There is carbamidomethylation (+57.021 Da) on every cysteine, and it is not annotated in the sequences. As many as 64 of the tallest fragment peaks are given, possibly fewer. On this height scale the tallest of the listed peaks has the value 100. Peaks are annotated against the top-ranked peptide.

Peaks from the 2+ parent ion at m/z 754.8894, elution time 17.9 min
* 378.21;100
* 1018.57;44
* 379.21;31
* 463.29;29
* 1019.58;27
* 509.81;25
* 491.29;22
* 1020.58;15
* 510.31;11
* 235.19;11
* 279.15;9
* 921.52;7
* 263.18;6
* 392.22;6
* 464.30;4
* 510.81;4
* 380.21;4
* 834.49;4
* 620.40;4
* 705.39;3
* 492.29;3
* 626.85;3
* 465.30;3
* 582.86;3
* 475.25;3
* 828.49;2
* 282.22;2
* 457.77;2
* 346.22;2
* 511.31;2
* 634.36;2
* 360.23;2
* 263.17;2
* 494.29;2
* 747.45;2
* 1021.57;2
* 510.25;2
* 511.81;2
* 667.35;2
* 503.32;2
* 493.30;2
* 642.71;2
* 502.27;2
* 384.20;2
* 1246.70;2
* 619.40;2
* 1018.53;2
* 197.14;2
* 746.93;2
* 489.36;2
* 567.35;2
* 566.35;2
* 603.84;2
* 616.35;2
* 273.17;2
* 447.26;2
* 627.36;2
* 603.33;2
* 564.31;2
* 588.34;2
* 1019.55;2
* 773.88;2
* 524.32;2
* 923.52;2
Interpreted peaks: 619.40 -> y5+; 747.45 -> y6+; 834.49 -> y7+; 921.52 -> y8+; 1018.57 -> y9+; 509.81 -> y9++; 705.39 -> y12++; 263.18 -> b2+; 378.21 -> b3+; 491.29 -> b4+; 360.23 -> b3-H2O+; 235.19 -> a2+; 463.29 -> a4+; 379.21 -> b3+ isotope; 492.29 -> b4+ isotope; 1019.55 -> y9+ isotope
Ranked matches:
  VYDIPSSQMLTVR (99%)
Formula: C66H109N17O21S | Calculated mass: 1507.7705 Da | Intensity explained: 64% | Backbone bonds with an ion: 8 of 12 | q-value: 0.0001 | Protein match: Dipeptidyl aminopeptidase A (STE13, P33894) | Position in protein: 466-478 | Order not shown by the fragments: M9-R13

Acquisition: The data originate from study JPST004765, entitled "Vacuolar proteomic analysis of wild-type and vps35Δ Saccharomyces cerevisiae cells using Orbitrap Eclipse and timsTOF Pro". Taxon: Saccharomyces cerevisiae. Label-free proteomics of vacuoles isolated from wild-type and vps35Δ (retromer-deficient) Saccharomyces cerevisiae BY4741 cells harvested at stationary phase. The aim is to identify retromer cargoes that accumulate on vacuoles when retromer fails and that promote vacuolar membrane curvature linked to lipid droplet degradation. Experimental condition: strain: BY4741; material: isolated vacuoles; genotype: vps35 deletion; time: stationary phase. Digestion of the proteins employed trypsin. MS2 resolution: low (0.5 m/z tolerance).